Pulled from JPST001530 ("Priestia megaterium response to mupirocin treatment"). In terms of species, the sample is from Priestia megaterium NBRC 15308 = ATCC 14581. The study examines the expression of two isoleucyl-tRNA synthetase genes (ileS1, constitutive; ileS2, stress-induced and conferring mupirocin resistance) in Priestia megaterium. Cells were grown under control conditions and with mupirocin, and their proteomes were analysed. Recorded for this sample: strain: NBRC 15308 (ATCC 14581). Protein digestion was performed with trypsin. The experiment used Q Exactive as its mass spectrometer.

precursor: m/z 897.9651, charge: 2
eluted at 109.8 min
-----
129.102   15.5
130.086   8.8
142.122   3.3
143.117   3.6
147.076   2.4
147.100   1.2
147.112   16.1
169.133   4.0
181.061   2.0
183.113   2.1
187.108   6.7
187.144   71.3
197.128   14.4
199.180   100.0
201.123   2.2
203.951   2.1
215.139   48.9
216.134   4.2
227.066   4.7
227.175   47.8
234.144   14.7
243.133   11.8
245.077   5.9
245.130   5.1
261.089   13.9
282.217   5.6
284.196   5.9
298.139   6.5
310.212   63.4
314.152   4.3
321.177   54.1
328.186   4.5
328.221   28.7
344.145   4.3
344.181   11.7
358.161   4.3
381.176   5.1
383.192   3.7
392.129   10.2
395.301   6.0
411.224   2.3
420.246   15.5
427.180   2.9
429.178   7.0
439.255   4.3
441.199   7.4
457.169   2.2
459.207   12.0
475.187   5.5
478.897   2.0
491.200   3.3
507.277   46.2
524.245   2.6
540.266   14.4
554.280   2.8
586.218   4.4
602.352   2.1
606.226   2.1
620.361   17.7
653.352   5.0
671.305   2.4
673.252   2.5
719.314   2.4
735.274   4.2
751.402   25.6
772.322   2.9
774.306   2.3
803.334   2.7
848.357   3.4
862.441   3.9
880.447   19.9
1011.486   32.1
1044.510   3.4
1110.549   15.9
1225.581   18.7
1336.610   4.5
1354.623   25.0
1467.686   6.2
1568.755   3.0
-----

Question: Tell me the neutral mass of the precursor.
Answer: By the relation M = (m/z − 1.00728) × 2, M is 1793.916 Da.

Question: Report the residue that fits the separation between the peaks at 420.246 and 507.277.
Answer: For a gap of 87.031, the match is serine (S), with residue mass 87.032.

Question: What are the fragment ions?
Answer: a2 at 199.180; internal IT-CO at 187.144; b3-H2O at 310.212; y3 at 321.177; internal IT at 215.139; b2 at 227.175; y5 at 507.277; y9 at 1011.486; b3 at 328.221; y7 at 751.402; y12 at 1354.623; y8 at 880.447; y11 at 1225.581; y6 at 620.361; y1 at 147.112; y10 at 1110.549; y1-H2O at 129.102; y4 at 420.246; y2 at 234.144; internal IT-H2O at 197.128; internal ME at 261.089; internal TIED at 459.207; internal IE at 243.133; internal TIE at 344.181; internal MEM at 392.129; y1-NH3 at 130.086; internal SV at 187.108; internal ED at 245.077; internal EDVM at 475.187; internal ML at 245.130; internal ED-H2O at 227.066; y12-H2O at 1336.610; internal EDV at 344.145; internal IED at 358.161; y2-H2O at 216.134; y8-H2O at 862.441; internal VMEM at 491.200; y14 at 1568.755; internal LS at 201.123; y6-H2O at 602.352; internal LS-H2O at 183.113

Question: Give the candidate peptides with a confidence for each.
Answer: IITIEDVMEMLSVSSK (prob. 99%)

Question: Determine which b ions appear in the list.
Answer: b2 and b3.

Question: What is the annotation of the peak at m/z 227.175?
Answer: Peak at m/z 227.175, assigned b2: the first 2 residues (II), charge 1+.

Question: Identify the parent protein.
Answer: DNA binding, excisionase family domain protein (BG04_5924, A0A0B6B0J0), residues 8 to 23.